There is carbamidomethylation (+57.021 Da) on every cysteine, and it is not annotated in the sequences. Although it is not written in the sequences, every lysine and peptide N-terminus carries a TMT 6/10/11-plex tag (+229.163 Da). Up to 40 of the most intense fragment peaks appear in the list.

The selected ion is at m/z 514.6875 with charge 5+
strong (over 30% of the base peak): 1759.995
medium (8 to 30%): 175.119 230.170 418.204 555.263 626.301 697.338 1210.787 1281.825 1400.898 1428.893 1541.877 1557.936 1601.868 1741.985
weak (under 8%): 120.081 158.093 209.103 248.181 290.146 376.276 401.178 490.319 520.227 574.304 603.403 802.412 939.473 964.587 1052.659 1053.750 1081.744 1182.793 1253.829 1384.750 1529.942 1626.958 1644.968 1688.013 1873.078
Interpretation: KKHEAFESDLAAHQDR (high, 99%)
Mass error: -0.2 ppm; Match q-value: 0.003; Measured neutral mass: 2568.401 Da
Fragment assignments: immonium F = 120.081, y1-NH3 = 158.093, y1 = 175.119, internal AH = 209.103, whole tag = 230.170, y2 = 290.146, y3-NH3 = 401.178, y3 = 418.204, y4 = 555.263, y5 = 626.301, y6 = 697.338, a3 = 1053.750, b3 = 1081.744, a4 = 1182.793, b4 = 1210.787, a5 = 1253.829, b5 = 1281.825, a6 = 1400.898, b6 = 1428.893, a7 = 1529.942, b7 = 1557.936, b8-H2O = 1626.958, b8 = 1644.968, b9-H2O = 1741.985, b9 = 1759.995, b10 = 1873.078

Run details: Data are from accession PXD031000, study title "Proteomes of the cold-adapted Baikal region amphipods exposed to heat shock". Sample details: organism: Eulimnogammarus verrucosus; material: whole body; mixed conditions: heat shock (24.6 °C, 24 h), control 6 °C before and after exposition, pooled reference. Proteolysis was carried out with trypsin. For these measurements the instrument was Q Exactive. The peak lists were processed by MaxQuant, which moves fragments of known charge to their 1+ m/z.